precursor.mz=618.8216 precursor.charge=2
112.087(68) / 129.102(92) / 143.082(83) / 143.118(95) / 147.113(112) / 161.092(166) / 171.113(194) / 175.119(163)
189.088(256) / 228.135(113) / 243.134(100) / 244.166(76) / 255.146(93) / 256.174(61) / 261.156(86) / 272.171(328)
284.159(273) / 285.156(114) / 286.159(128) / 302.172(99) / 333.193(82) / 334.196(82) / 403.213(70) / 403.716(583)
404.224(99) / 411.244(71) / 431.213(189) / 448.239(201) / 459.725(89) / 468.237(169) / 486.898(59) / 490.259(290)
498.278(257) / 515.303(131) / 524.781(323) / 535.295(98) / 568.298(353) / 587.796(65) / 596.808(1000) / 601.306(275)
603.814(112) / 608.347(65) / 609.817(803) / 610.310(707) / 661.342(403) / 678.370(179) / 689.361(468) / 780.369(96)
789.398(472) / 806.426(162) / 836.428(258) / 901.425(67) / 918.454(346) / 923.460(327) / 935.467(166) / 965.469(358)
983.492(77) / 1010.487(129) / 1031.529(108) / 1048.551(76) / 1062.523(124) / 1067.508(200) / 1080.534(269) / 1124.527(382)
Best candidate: TSLEQYSRPR
Match confidence: 99%
Other contenders: -
PTMs: none | Calculated monoisotopic mass: 1235.6258 Da | Precursor error: +2.3 ppm | Matched intensity: 56% | Cleavages seen: 8 of 9 | Protein: DNA gyrase subunit A (gyrA, F0RHG5) | Location: 626-635 | Taxon: Cellulophaga lytica | Measured neutral mass: 1235.629 Da
Explained peaks:
m/z 609.817: p-H2O 2+
m/z 610.310: p-NH3 2+
m/z 403.716: y6 2+
m/z 789.398: y6-NH3
m/z 661.342: y5-NH3
m/z 965.469: b8
m/z 568.298: y9 2+
m/z 918.454: y7-NH3
m/z 272.171: y2
m/z 524.781: y8 2+
m/z 284.159: b3-H2O
m/z 498.278: y4-NH3
m/z 189.088: b2
m/z 431.213: b4
m/z 678.370: y5
m/z 468.237: y7 2+
m/z 935.467: y7
m/z 161.092: a2
m/z 175.119: y1
m/z 806.426: y6
m/z 515.303: y4
m/z 1062.523: b9
m/z 1031.529: y8-NH3
m/z 243.134: int(LE)
m/z 302.172: b3
m/z 255.146: y2-NH3
m/z 459.725: y7-NH3 2+
m/z 1048.551: y8
m/z 411.244: y3-NH3
m/z 112.087: imm(R-NH3)
Apparently also in the isolation window: LGGSSFAQTQNK [z=2] - y1 147.113, b2 171.113, b3 228.135, y2 261.156, y4 490.259, y6 689.361, y7 836.428, y8 923.460, y9 1010.487, y10 1067.508, y11 1124.527

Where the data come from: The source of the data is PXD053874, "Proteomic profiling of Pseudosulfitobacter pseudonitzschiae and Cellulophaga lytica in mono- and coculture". Species in the dataset: Cellulophaga lytica and Pseudosulfitobacter pseudonitzschiae. Proteolysis: trypsin. MS2 spectra: HCD, acquired on Orbitrap Exploris 480.